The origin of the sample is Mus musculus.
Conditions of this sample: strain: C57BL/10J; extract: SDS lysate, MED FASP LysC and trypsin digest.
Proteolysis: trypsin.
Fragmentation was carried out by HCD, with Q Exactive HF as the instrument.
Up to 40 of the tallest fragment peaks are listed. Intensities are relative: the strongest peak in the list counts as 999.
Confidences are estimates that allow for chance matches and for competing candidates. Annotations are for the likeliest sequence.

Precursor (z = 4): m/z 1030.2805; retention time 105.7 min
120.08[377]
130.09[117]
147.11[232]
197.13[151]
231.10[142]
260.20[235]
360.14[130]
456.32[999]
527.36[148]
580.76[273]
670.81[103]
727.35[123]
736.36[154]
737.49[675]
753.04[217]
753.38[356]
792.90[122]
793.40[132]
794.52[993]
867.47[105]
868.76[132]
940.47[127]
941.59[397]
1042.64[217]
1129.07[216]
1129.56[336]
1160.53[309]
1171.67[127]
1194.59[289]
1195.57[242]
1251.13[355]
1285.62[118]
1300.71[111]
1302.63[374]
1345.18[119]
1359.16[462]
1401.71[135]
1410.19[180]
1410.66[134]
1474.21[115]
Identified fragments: 120.08 immonium F | 130.09 y1-NH3 | 147.11 y1 | 197.13 int(PV) | 231.10 int(TE) | 260.20 y2 | 360.14 int(TEE) | 456.32 y4 | 527.36 y5 | 580.76 b10 2+ | 670.81 b12-H2O 2+ | 727.35 b13-H2O 2+ | 736.36 b13 2+ | 737.49 y7 | 753.04 b20 3+ | 753.38 b20 3+ isotope | 792.90 b14 2+ | 793.40 b14 2+ isotope | 794.52 y8 | 868.76 b23 3+ | 941.59 y9 | 1042.64 y10 | 1129.07 b20 2+ | 1160.53 b10 | 1171.67 y11 | 1194.59 b21 2+ | 1251.13 b22 2+ | 1300.71 y12 | 1302.63 b23 2+ | 1359.16 b24 2+ | 1474.21 b26 2+
Sequences that fit:
#1 RHQSGGNFFEPTLLSNVTRDMLCITEETFGPLAPVIK - firm, 99%
Molecular formula: C183H289N49O55S2; Theoretical neutral mass: 4117.0765 Da; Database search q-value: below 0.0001; Protein: Succinate-semialdehyde dehydrogenase, mitochondrial (Aldh5a1, Q8BWF0); Species: Mus musculus; Precursor neutral mass: 4117.093 Da